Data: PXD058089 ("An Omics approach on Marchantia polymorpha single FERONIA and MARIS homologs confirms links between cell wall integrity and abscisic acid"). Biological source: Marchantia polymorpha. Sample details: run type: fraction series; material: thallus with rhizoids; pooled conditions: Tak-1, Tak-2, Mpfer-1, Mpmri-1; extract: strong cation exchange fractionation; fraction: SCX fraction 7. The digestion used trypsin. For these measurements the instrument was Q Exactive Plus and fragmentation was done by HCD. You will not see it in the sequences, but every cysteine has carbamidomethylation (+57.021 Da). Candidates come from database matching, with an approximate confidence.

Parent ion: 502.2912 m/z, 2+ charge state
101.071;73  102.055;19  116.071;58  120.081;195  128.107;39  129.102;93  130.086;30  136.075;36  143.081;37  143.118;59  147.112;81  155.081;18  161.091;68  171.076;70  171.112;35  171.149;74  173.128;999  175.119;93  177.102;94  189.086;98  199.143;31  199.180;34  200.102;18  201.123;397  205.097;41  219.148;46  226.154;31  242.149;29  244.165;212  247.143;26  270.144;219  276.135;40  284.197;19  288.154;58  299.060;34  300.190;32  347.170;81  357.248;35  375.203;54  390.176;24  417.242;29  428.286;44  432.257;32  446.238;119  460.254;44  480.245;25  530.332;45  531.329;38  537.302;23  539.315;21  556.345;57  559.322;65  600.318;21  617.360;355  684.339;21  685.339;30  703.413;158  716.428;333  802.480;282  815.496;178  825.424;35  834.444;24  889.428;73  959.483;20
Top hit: STVVSLIER
P(correct): 80%
Alternatives: STVVSLLER [20%]
Annotation, assuming the first:
101.071;73 [n/a]  102.055;19 [E immonium]  116.071;58 [n/a]  120.081;195 [n/a]  128.107;39 [n/a]  129.102;93 [n/a]  130.086;30 [n/a]  136.075;36 [n/a]  143.081;37 [n/a]  143.118;59 [n/a]  147.112;81 [n/a]  155.081;18 [n/a]  161.091;68 [a2]  171.076;70 [b2-H2O]  171.112;35 [n/a]  171.149;74 [n/a]  173.128;999 [n/a]  175.119;93 [y1]  177.102;94 [n/a]  189.086;98 [b2]  199.143;31 [n/a]  199.180;34 [n/a]  200.102;18 [n/a]  201.123;397 [n/a]  205.097;41 [n/a]  219.148;46 [n/a]  226.154;31 [n/a]  242.149;29 [n/a]  244.165;212 [n/a]  247.143;26 [n/a]  270.144;219 [b3-H2O]  276.135;40 [n/a]  284.197;19 [n/a]  288.154;58 [b3]  299.060;34 [n/a]  300.190;32 [TVV internal]  347.170;81 [n/a]  357.248;35 [n/a]  375.203;54 [n/a]  390.176;24 [n/a]  417.242;29 [y3]  428.286;44 [n/a]  432.257;32 [n/a]  446.238;119 [n/a]  460.254;44 [n/a]  480.245;25 [n/a]  530.332;45 [y4]  531.329;38 [n/a]  537.302;23 [n/a]  539.315;21 [n/a]  556.345;57 [n/a]  559.322;65 [n/a]  600.318;21 [n/a]  617.360;355 [y5]  684.339;21 [n/a]  685.339;30 [n/a]  703.413;158 [n/a]  716.428;333 [y6]  802.480;282 [n/a]  815.496;178 [y7]  825.424;35 [n/a]  834.444;24 [n/a]  889.428;73 [n/a]  959.483;20 [n/a]